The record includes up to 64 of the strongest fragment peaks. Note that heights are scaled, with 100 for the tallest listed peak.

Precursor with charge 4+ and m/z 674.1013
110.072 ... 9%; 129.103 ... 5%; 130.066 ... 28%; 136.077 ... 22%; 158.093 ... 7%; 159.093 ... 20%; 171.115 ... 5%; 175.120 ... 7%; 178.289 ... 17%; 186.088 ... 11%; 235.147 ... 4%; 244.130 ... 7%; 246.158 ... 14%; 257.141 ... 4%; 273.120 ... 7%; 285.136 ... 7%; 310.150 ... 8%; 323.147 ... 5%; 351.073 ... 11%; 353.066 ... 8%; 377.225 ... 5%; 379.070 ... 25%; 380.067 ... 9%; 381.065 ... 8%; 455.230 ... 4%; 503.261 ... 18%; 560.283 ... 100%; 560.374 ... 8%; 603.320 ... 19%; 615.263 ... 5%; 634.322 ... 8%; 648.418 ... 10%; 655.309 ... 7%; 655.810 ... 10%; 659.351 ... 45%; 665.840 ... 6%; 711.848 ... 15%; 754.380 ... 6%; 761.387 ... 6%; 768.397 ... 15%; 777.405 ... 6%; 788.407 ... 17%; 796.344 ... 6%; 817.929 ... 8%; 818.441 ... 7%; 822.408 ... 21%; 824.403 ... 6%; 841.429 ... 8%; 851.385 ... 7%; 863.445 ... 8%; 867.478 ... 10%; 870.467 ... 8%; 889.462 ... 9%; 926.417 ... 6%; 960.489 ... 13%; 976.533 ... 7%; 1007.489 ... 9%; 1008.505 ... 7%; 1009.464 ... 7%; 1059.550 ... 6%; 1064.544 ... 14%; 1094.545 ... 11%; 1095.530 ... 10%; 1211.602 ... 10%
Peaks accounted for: 377.225 [y(3) +MVK], 603.320 [y(5) +PE], 788.407 [y(7) +GQ], 889.462 [y(8) +T], 960.489 [y(9) +A], 1059.550 [y(10) +V], 310.150 [b(3) +TAH], 796.344 [b(7)], 1009.464 [b(9) +VN], 655.309 [b(12)^2+ +KGD], 711.848 [b(13)^2+ +I], 768.397 [b(14)^2+ +L], 817.929 [b(15)^2+ +V], 867.478 [b(16)^2+ +V], 1094.545 [b(21)^2+], 129.103 [y(1)-18], 560.283 [b(10)-18^2+], 110.072 [Imm-H], 655.810 [b(12)^2+ iso1]
Candidate sequences:
1. TAHLDEEVNKGDILVVATGQPEMVK, very strong
Error: +0.7 ppm
Explained intensity: 37%
Backbone bonds with an ion: 13 of 24
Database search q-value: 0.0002
Stretches of unproven order: T1-H3, L4-E7, V8-N9, K10-D12, G19-Q20, M23-K25

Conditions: The protein sample was treated with trypsin for digestion. The instrument was Orbitrap Fusion Lumos, and the fragmentation method was HCD.